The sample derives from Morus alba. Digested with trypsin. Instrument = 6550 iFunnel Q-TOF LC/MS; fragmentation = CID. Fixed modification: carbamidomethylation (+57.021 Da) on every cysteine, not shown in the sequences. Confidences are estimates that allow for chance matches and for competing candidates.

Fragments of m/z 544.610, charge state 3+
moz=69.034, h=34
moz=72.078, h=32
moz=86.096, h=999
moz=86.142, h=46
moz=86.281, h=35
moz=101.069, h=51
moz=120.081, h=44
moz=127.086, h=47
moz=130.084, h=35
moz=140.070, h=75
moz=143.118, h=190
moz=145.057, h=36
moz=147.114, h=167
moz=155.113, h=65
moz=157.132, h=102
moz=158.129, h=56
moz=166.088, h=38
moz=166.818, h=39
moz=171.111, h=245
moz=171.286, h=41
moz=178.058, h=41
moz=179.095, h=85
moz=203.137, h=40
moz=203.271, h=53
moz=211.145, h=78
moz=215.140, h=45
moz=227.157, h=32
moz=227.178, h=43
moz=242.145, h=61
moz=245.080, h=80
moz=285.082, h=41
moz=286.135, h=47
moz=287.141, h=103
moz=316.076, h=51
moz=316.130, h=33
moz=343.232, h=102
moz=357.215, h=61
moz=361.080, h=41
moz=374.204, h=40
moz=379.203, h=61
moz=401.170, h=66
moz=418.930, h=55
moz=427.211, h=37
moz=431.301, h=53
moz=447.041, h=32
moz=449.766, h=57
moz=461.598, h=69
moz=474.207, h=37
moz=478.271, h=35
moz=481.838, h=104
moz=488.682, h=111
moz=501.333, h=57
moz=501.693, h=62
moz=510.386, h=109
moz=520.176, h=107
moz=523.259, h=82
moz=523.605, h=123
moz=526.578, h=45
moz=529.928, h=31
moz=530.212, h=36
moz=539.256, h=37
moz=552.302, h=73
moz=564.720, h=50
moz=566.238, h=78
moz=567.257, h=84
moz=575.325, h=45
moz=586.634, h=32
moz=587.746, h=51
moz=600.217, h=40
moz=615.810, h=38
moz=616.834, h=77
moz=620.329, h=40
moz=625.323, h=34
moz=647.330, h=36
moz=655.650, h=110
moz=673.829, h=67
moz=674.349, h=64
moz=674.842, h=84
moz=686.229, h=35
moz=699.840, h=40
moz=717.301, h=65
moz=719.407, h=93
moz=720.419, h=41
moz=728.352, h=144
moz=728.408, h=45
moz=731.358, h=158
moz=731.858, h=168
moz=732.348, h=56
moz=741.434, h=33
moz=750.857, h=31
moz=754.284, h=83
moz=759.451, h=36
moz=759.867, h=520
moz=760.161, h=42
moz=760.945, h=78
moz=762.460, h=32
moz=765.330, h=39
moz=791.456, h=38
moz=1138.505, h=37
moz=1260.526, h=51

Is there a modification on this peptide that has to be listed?
Yes. Present: oxidation on M9.

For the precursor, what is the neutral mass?
1630.808 Da [(m/z − 1.00728) × 3].

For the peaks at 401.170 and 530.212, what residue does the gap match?
Measured gap 129.042 versus residue mass 129.043: a match to glutamate (E).

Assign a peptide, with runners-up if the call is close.
LGDDEFGHM[Oxidation]LAGILK
Est. probability: 99%
Next best: nothing close

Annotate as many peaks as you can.
imm(L/I) 86.10
imm(F) 120.08
y1-17 130.08
a2 143.12
y1 147.11
b2 171.11
b3 286.14
b4 401.17
y8^2+ 449.77
y9^2+ 478.27
y5 501.33
b5 530.21
b10^2+ 566.24
y12^2+ 673.83
y13^2+ 731.36
y13^2+ M+1 731.86
y14-18^2+ 750.86
y14^2+ 759.87

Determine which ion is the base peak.
m/z 86.096 is due to imm(L/I), that is, the immonium ion of leucine or isoleucine.

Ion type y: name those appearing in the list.
y1, y5, y8, y9, y12, y13 and y14.